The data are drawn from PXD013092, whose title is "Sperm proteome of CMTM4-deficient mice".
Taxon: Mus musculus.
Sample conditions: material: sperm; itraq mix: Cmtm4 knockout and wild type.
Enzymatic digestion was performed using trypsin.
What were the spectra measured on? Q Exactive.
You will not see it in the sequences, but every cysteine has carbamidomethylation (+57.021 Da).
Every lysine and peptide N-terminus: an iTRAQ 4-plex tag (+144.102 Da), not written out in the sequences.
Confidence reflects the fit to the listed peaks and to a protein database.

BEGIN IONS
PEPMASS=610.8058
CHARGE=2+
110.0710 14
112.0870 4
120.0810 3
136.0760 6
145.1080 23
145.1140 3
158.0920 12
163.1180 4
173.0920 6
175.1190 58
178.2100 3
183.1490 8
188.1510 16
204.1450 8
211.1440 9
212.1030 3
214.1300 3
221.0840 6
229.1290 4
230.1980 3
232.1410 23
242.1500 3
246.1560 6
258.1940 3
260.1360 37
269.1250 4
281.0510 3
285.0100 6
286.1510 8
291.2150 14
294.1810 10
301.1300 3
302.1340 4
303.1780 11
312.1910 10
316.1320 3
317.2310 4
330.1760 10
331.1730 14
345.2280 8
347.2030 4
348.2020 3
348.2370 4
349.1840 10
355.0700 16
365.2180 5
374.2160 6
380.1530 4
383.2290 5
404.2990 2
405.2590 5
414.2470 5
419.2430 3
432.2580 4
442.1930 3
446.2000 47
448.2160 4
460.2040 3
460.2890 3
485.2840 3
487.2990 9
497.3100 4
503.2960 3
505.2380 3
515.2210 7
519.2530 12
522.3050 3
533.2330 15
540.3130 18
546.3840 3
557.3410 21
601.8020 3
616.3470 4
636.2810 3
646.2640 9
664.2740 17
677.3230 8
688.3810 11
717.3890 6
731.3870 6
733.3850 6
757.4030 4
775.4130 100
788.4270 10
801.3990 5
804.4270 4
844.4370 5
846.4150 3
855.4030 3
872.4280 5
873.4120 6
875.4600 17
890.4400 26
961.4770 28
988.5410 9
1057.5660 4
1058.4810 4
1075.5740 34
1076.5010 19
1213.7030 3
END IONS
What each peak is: y1 +R (175.1190), y2 +A (246.1560), y3 +T (347.2030), y4 +L (460.2890), y5 +P (557.3410), y6 +M (688.3810), y7 +S (775.4130), y8 +N(+0.98) (890.4400), y9 +A (961.4770), b1 +D (260.1360), b2 +A (331.1730), b3 +N(+0.98) (446.2000), b4 +S (533.2330), b5 +M (664.2740), y1-NH3 (158.0920), y2-NH3 (229.1290), y3-NH3 (330.1760), y5-NH3 (540.3130), y7-H2O (757.4030), y8-H2O (872.4280), y8-NH3 (873.4120), b4-H2O (515.2210), b5-H2O (646.2640), a1 (232.1410), a2 (303.1780), a4 (505.2380), a5 (636.2810), p-H2O++ (601.8020), TA internal (173.0920), PL-CO internal (183.1490), PL internal (211.1440), PLT-H2O internal (294.1810), PLT internal (312.1910), SMP internal (316.1320), PLTA internal (383.2290), immonium R-NH3 (112.0870), tag ion (145.1080)
First choice: DAN(+0.98)SMPLTAR
Estimated confidence: near certain, 99%
Modified residues: deamidation on N3; Formula: C47[13C]3H85N14[15N]O18S; Monoisotopic mass: 1219.5989 Da; Share of listed intensity explained: 60%; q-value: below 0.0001; From protein: Peroxiredoxin-6 (Prdx6b, Q8BG37); Residues: 123-132; Organism: Mus musculus; Order not fixed by the main ion series: none